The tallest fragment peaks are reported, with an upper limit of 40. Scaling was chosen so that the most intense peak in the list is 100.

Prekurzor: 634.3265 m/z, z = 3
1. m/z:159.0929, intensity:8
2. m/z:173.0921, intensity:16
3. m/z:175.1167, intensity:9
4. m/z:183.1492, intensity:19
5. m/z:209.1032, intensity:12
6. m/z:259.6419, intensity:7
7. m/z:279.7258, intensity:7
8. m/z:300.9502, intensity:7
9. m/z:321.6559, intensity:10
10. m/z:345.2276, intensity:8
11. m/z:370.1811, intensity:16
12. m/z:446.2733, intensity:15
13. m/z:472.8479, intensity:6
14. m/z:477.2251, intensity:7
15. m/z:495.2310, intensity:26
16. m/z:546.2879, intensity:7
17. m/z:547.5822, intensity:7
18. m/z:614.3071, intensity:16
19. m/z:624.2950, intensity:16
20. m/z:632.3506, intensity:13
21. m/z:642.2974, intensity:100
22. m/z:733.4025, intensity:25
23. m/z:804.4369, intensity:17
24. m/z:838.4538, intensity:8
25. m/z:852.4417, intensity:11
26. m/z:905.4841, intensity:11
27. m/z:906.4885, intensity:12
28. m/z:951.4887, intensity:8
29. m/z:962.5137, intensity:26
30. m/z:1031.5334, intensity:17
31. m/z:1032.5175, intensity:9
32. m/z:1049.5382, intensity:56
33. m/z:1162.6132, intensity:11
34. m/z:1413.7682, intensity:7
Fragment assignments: 175.1167: y1; 345.2276: y3; 446.2733: y4; 632.3506: y5; 733.4025: y6; 804.4369: y7; 905.4841: y8; 962.5137: y9; 1049.5382: y10; 1162.6132: y11; 209.1032: b2; 495.2310: b6; 642.2974: b7; 321.6559: b7^2+; 370.1811: b8^2+; 852.4417: b9; 1031.5334: y10-H2O; 1032.5175: y10-NH3; 477.2251: b6-H2O; 624.2950: b7-H2O; 614.3071: a7; 173.0921: internal TA; 159.0929: W immonium; 906.4885: y8 13C
Call: HASAAGFPLSGTATWTLGR
Confidence: 99%
Chemical formula: C85H129N25O25
Intensity explained: 85%
Cleavages seen: 13 of 18
Protein match: Rho GTPase activating protein 45 (Arhgap45, D3Z7R7)
Measured neutral mass: 1899.958 Da
Residues whose order the peaks leave open: H1-A2, S3-G6, L17-G18

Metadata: The sample originates from Mus musculus. The digestion used trypsin. Mass spectrometer: Orbitrap Exploris 480. Fragmentation method: HCD.